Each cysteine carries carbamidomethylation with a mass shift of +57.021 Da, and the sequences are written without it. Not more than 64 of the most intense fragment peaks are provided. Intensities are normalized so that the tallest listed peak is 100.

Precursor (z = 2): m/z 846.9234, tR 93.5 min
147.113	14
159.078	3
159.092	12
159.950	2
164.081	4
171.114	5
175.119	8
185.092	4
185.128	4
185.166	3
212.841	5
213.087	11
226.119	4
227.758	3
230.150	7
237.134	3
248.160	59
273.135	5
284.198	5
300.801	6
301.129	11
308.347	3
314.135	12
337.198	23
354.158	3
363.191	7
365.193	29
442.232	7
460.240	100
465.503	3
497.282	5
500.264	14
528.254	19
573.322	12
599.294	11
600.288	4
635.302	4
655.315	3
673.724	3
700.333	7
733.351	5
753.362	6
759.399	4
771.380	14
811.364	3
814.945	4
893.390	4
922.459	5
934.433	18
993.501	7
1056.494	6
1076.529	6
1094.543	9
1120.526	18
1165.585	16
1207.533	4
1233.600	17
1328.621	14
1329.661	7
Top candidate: AGVHYATAYWLPDTK (confidence 99%)
Elemental formula: C80H113N19O22 | Calculated mass: 1691.8308 Da | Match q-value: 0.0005 | Protein: Phospholipase B-like 1 (Plbd1, Q5U2V4) | Protein positions: 39-53 | Organism: Rattus norvegicus | Neutral mass: 1691.832 Da | Residues whose order the peaks leave open: A1-V3
Ion assignments:
- 147.11: y(1)
- 248.16: y(2)
- 363.19: y(3)
- 460.24: y(4)
- 573.32: y(5)
- 759.40: y(6)
- 922.46: y(7)
- 993.50: y(8)
- 1094.54: y(9)
- 1165.59: y(10)
- 733.35: y(12)^2
- 365.19: b(4)
- 528.25: b(5)
- 599.29: b(6)
- 700.33: b(7)
- 771.38: b(8)
- 934.43: b(9)
- 1120.53: b(10)
- 1233.60: b(11)
- 230.15: y(2)-18
- 442.23: y(4)-18
- 1076.53: y(9)-18
- 753.36: b(8)-18
- 337.20: a(4)
- 185.09: internal-PD-28
- 213.09: internal-PD
- 237.13: internal-VH
- 273.14: internal-HY-28
- 301.13: internal-HY
- 314.14: internal-PDT
- 159.09: W immonium

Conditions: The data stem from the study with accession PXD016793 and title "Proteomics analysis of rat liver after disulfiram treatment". This one is from Rattus norvegicus. The sample: strain: Sprague-Dawley; material: liver; treatment: disulfiram; dose: 100 mg/kg body weight; medium: standard diet; time: 12 weeks. Digestion enzyme: trypsin. Instrument used: Q Exactive. Fragmentation used: HCD.